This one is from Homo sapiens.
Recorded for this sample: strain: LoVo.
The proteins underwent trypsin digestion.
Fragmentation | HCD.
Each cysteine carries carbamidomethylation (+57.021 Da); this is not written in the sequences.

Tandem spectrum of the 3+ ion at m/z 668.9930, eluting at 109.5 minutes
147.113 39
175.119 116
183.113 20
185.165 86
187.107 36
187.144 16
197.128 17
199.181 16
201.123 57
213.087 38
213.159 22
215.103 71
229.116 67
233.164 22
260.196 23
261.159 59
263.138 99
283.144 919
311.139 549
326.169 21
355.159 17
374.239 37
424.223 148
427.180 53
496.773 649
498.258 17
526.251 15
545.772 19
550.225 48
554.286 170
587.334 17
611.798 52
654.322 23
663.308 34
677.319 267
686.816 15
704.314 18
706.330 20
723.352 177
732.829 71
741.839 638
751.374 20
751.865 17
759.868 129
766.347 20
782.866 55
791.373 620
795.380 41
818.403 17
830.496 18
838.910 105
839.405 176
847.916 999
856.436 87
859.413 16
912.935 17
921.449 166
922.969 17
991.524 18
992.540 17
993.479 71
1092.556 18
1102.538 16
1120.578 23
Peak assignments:
ion	m/z
y14++	847.916
a2	283.144
y8++	496.773
y12++	741.839
y13++	791.373
b2	311.139
y11++	677.319
y6	723.352
y14-NH3++	839.405
y9++	554.286
y15++	921.449
b3	424.223
y1	175.119
y14-H2O++	838.910
internal LV-CO	185.165
y12-H2O++	732.829
internal VE	229.116
internal FL	261.159
internal VE-CO	201.123
y13-NH3++	782.866
y10++	611.798
precursor-NH3+++	663.308
internal LV	213.159
internal FL-CO	233.164
y6-NH3	706.330
y9-NH3++	545.772
y8	992.540
y15-NH3++	912.935
Possible peptides: {"YFLVEMDDLRPENHAR": "99%"}
Mods: none
Molecular formula: C88H133N25O27S
Precursor error: +2.4 ppm
Cleavages seen: 10 of 15
Species: Homo sapiens